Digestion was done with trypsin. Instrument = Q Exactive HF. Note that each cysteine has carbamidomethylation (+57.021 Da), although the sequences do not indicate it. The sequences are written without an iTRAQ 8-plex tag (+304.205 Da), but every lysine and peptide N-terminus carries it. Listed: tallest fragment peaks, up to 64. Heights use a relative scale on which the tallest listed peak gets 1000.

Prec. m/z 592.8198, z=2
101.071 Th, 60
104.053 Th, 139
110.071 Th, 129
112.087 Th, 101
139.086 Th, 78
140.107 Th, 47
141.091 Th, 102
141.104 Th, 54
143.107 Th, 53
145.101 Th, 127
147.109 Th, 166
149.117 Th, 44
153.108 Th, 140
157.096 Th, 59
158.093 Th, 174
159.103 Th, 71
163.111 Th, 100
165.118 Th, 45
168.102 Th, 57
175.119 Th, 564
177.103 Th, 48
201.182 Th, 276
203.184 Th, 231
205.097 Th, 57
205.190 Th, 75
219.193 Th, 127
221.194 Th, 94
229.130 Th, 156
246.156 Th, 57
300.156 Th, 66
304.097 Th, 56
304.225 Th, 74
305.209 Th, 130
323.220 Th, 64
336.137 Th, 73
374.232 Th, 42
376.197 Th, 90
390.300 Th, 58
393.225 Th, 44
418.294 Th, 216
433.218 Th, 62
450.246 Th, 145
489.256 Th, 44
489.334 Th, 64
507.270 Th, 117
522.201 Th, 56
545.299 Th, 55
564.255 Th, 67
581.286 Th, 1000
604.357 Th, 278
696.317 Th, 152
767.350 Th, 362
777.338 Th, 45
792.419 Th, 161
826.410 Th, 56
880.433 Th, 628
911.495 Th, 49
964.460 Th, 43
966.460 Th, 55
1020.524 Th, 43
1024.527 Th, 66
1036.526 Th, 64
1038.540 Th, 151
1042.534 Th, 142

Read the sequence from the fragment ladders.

Precursor at m/z 592.8198 and 2+, hence neutral mass 1183.625 Da.

Beginning at water plus a proton (19.018), read the y ions from the C-terminus:
y1 175.119: +156.101 = R
y2 246.156: +71.037 = A
y3 393.225: +147.069 = F
y4 450.246: +57.021 = G
y5 581.286: +131.040 = M
y6 696.317: +115.031 = D
y7 767.350: +71.033 = A
From the last y ion to the whole peptide (MH+): 417.28 = L/I with the terminal +304.21

b series (read from the N-terminus; start 1.007, a proton):
b1 418.294: +417.287 = L/I with the terminal +304.21
b2 489.334: +71.040 = A
b3 604.357: +115.023 = D
b5 792.419: +188.062 = maybe G + M, or S + T; order not shown
Last b ion to MH+ minus water: 374.20 = an unresolved gap

It matches IADMGFAR, which is 1183.633 Da by calculation. The steps do not tell L from I, so the letters chosen there are not shown by the ladders.

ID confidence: confident
Identified fragments: 104.053 -> M immonium; 112.087 -> R-NH3 immonium; 158.093 -> y1-NH3; 175.119 -> y1; 177.103 -> internal GF-CO; 205.097 -> internal GF; 229.130 -> y2-NH3; 246.156 -> y2; 304.097 -> internal DMG; 336.137 -> internal MGF; 376.197 -> y3-NH3; 390.300 -> a1; 393.225 -> y3; 418.294 -> b1; 433.218 -> y4-NH3; 450.246 -> y4; 489.334 -> b2; 564.255 -> y5-NH3; 581.286 -> y5; 604.357 -> b3; 696.317 -> y6; 767.350 -> y7; 792.419 -> b5